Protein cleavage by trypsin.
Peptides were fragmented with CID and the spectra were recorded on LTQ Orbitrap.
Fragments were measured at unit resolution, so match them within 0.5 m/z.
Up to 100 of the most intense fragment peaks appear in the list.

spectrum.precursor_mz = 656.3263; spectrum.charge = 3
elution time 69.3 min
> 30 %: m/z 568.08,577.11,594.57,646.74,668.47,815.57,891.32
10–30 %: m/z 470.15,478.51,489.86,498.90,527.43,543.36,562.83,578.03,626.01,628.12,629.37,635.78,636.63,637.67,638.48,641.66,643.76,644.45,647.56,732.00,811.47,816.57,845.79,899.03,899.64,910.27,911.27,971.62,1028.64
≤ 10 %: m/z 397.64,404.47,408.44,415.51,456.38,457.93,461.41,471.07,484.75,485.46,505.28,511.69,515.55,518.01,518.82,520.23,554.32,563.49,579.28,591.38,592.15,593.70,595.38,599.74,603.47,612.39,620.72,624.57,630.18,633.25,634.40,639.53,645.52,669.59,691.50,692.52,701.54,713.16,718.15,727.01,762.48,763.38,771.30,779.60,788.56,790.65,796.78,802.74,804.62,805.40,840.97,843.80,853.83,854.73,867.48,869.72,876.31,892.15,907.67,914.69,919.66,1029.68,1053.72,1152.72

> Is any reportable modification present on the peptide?
No, nothing to report.

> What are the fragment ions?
[(489.86, "b9-18(2+)"), (498.90, "b9(2+)"), (505.28, "y4"), (527.43, "b10(2+)"), (568.08, "b11-18(2+)"), (577.11, "b11(2+)"), (579.28, "y10(2+)"), (668.47, "y5"), (669.59, "y5+i"), (732.00, "b13(2+)"), (811.47, "b7"), (815.57, "y6"), (816.57, "y6+i"), (845.79, "b15(2+)"), (899.03, "y15(2+)"), (911.27, "b16(2+)"), (914.69, "y7"), (971.62, "y8"), (1028.64, "y9"), (1029.68, "y9+i"), (1053.72, "b10"), (1152.72, "b11")]

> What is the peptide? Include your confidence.
* GLPHMFQQGGVFYNIMK 0.99